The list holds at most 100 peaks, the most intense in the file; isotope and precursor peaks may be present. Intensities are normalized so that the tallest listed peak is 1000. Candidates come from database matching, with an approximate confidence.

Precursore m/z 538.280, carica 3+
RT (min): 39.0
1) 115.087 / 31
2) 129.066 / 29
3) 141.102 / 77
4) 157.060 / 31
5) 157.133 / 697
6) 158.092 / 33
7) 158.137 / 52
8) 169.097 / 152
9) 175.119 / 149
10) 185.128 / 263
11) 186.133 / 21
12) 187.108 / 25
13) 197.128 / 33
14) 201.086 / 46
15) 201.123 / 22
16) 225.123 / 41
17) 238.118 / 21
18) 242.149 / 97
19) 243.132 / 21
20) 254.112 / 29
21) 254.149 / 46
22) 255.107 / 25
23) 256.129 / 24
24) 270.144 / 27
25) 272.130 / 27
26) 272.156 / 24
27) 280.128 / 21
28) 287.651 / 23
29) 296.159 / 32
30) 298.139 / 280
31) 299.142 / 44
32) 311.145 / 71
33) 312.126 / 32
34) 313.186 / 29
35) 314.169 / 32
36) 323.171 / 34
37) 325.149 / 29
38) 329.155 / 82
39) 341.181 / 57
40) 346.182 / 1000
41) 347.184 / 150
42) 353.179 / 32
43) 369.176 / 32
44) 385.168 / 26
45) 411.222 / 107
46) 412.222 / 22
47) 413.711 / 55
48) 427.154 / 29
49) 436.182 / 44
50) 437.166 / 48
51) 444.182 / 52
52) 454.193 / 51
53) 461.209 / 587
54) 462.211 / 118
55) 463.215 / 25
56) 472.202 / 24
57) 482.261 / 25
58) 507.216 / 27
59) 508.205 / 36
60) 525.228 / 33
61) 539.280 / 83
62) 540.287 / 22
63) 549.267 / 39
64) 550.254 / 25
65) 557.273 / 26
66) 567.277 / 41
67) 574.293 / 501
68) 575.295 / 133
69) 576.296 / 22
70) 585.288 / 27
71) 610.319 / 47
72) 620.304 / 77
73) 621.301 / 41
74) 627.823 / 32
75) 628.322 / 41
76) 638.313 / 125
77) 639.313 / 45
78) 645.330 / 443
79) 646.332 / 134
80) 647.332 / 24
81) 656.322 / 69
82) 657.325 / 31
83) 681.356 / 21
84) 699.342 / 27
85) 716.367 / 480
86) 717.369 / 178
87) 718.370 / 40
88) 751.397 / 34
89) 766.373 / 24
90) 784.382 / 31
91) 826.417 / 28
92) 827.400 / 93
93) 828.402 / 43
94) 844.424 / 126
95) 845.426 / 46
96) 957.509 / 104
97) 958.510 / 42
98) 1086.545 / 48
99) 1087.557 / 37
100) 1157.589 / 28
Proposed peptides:
* ALSSPAELQAAIDGNR	0.99
Calculated mass: 1611.8216 Da | Organism: Homo sapiens | Neutral mass: 1611.818 Da
Peak assignments: 175.119 y1, 346.182 y3, 461.209 y4, 574.293 y5, 287.651 y5++, 645.330 y6, 323.171 y6++, 716.367 y7, 844.424 y8, 957.509 y9, 1086.545 y10, 1157.589 y11, 627.823 y12++, 185.128 b2, 272.156 b3, 656.322 b7, 158.092 y1-NH3, 329.155 y3-NH3, 444.182 y4-NH3, 699.342 y7-NH3, 826.417 y8-H2O, 827.400 y8-NH3, 413.711 y8-H2O++, 254.149 b3-H2O, 341.181 b4-H2O, 638.313 b7-H2O, 751.397 b8-H2O, 157.133 a2, 141.102 internal PA-CO, 169.097 internal PA, 201.086 internal AE, 201.123 internal LS, 225.123 internal EL-H2O, 238.118 internal SPA-H2O, 242.149 internal LQ, 243.132 internal EL, 256.129 internal SPA, 280.128 internal PAE-H2O, 296.159 internal AEL-H2O, 298.139 internal PAE, 313.186 internal LQA, 314.169 internal AEL, 385.168 internal SPAE, 411.222 internal PAEL, 539.280 internal PAELQ, 610.319 internal PAELQA, 158.137 a2 isotope, 186.133 b2 isotope, 299.142 internal PAE isotope, 347.184 y3 isotope, 412.222 internal PAEL isotope, 462.211 y4 isotope, 463.215 y4 2nd isotope, 540.287 internal PAELQ isotope, 575.295 y5 isotope, 576.296 y5 2nd isotope, 628.322 y12++ isotope, 639.313 b7-H2O isotope, 646.332 y6 isotope, 647.332 y6 2nd isotope, 657.325 b7 isotope, 717.369 y7 isotope, 718.370 y7 2nd isotope, 828.402 y8-NH3 isotope, 845.426 y8 isotope, 958.510 y9 isotope, 1087.557 y10 isotope

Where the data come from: Sample organism: Homo sapiens. Proteolysis was carried out with trypsin. For these spectra the fragmentation method was HCD.